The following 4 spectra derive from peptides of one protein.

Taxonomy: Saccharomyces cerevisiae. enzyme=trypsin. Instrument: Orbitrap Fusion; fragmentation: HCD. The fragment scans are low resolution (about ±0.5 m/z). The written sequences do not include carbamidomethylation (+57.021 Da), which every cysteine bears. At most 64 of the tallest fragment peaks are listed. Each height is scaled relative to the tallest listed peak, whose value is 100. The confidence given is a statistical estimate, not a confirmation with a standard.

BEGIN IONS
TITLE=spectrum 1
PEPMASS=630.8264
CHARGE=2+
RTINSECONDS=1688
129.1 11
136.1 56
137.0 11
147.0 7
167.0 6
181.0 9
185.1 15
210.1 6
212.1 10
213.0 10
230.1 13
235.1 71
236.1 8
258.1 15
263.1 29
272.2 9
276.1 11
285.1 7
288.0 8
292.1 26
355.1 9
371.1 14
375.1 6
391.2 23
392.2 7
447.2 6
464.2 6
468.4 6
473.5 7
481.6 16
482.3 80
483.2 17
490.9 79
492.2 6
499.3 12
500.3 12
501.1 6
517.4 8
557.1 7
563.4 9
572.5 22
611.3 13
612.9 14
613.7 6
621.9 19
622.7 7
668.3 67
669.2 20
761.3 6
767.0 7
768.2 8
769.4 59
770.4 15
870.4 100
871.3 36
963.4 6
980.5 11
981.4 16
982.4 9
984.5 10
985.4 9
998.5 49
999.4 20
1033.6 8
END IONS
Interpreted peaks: y1 +R(+10) (185.1) | y2 +S (272.2) | y4 +PL (482.3) | y5 +E (611.3) | y6 +G (668.3) | y7 +T (769.4) | y8 +T (870.4) | y9 +Q (998.5) | b2 +VY (263.1) | b3 +Q (391.2) | b4 +T (492.2) | y1-H2O (167.0) | y9-H2O (980.5) | y9-NH3 (981.4) | y9-H2O 2+ (490.9) | b7-H2O (761.3) | a2 (235.1) | parent-H2O 2+ (621.9) | immonium Y (136.1) | b3 isotope (392.2) | y4 isotope (483.2) | y6 isotope (669.2) | y7 isotope (770.4) | y8 isotope (871.3) | y9-NH3 isotope (982.4) | y9 isotope (999.4)
First choice: VYQTTGEPLSR(+10) 0.99

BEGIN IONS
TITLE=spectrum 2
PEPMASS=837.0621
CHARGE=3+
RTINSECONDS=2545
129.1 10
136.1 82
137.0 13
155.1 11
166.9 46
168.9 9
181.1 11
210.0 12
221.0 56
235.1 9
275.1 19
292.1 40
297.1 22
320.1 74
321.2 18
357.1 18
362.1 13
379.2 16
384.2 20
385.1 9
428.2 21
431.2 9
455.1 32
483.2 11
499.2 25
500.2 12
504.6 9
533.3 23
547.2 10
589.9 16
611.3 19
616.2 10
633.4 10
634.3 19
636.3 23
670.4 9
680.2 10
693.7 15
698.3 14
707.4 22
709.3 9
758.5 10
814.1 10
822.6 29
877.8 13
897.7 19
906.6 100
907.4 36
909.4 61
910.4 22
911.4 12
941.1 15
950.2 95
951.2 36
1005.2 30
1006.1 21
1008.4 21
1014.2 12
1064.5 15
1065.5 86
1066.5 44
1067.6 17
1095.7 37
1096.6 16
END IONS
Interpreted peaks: y1 +K(+8) (155.1) | y3 +SD (357.1) | y4 +A (428.2) | y5 +A (499.2) | y6 +H (636.3) | y7 +A (707.4) | y9 +SD (909.4) | y9 2+ (455.1) | y10 +V (1008.4) | y11 +G (1065.5) | y11 2+ (533.3) | y12 2+ +I (589.9) | y13 2+ +S (633.4) | y15 2+ +SY (758.5) | y16 2+ +Q (822.6) | y18 2+ +PA (906.6) | y19 2+ +S (950.2) | y20 2+ +Q (1014.2) | y21 2+ +Y (1095.7) | b2 +YG (221.0) | b3 +V (320.1) | b4 +Y (483.2) | b5 +Q (611.3) | b6 +S (698.3) | b6-H2O (680.2) | b10-NH3 (1064.5) | a3 (292.1) | immonium Y (136.1) | y9 isotope (910.4) | y11 isotope (1066.5)
First choice: YGVYQSPAQSYSIGVSDAHAASDK(+8) 0.99

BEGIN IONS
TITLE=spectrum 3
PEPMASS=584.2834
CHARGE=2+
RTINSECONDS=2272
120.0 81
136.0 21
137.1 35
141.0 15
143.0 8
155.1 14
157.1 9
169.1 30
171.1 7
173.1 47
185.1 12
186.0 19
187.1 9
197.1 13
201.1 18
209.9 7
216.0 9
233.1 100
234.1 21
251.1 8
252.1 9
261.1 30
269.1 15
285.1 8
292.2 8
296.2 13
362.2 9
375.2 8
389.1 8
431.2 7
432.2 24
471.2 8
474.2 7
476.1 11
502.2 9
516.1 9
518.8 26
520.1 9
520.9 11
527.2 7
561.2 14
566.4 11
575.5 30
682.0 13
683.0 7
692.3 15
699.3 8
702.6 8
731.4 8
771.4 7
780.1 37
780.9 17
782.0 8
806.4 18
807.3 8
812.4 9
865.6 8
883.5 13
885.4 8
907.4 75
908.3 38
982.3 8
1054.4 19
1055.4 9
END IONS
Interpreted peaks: y1 +K(+8) (155.1) | y2 +N (269.1) | y3 +Y (432.2) | y4 +E (561.2) | y5 +M (692.3) | y6 +N (806.4) | y7 +T (907.4) | y8 +F (1054.4) | b2 +LF (261.1) | b3 +T (362.2) | b4 +N (476.1) | y1-H2O (137.1) | y2-H2O (251.1) | y2-NH3 (252.1) | a2 (233.1) | parent-H2O 2+ (575.5) | immonium F (120.0) | immonium Y (136.0) | y6 isotope (807.3) | y7 isotope (908.3) | y8 isotope (1055.4)
First choice: LFTNMEYNK(+8) 0.99

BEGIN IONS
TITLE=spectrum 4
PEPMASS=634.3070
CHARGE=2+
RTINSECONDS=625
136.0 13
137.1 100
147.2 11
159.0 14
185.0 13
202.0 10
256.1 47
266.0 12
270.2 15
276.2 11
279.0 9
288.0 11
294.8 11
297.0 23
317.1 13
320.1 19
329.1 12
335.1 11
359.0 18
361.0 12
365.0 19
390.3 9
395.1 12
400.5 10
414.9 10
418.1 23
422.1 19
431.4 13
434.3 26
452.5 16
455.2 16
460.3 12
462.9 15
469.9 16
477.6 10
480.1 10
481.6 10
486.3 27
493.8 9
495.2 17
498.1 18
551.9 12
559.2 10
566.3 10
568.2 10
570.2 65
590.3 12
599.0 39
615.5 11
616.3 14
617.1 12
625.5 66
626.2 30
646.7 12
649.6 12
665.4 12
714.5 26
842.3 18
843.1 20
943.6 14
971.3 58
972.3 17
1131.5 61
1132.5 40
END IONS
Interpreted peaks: y1 +R(+10) (185.0) | y2 +A (256.1) | y4 +TE (486.3) | y5 +I (599.0) | y6 +D (714.5) | y7 +Q (842.3) | y8 +E (971.3) | y9 +C (1131.5) | y9 2+ (566.3) | b2 +K(+8)C (297.0) | b2-H2O (279.0) | parent-H2O 2+ (625.5) | parent-NH3 2+ (626.2) | y8 isotope (972.3) | y9 isotope (1132.5)
First choice: K(+8)CEQDITEAR(+10) 0.99

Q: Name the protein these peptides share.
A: Eisosome protein 1 (EIS1, Q05050).

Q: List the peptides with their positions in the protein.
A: VYQTTGEPLSR (47-57), YGVYQSPAQSYSIGVSDAHAASDK (67-90), LFTNMEYNK (351-359), KCEQDITEAR (525-534).

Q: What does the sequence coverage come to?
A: Sequence coverage: 54/843 residues, 6%.